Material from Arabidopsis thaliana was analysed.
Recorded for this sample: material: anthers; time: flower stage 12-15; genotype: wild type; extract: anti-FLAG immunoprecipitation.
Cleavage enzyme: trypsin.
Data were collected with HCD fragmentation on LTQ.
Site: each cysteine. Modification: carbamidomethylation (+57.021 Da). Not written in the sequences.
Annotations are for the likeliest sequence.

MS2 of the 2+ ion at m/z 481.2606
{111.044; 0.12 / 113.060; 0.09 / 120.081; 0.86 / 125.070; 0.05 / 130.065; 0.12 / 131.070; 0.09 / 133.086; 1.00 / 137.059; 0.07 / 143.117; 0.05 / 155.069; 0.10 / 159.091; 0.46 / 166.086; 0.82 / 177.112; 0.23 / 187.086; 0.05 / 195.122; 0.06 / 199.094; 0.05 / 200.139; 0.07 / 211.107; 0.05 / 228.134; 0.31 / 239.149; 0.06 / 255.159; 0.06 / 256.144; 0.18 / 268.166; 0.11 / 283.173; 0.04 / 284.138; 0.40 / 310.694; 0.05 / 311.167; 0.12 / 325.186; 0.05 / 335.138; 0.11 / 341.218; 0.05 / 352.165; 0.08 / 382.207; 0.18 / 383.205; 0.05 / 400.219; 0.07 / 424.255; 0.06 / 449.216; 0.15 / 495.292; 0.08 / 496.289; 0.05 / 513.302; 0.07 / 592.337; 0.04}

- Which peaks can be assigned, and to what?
  - y1, 166.086
- y2, 352.165
- y3, 449.216
- b2, 228.134
- b3, 341.218
- b5, 513.302
- b2-NH3, 211.107
- b4-H2O, 424.255
- b5-H2O, 495.292
- a2, 200.139
- int PW-CO, 256.144
- int PW, 284.138
- int NLTA, 400.219
- Imm-F, 120.081
- Imm-W, 159.091

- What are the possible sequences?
  1) INLTAPWF (confidence 98%)

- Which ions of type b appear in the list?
  b2, b3 and b5.

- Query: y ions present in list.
  y1, y2 and y3.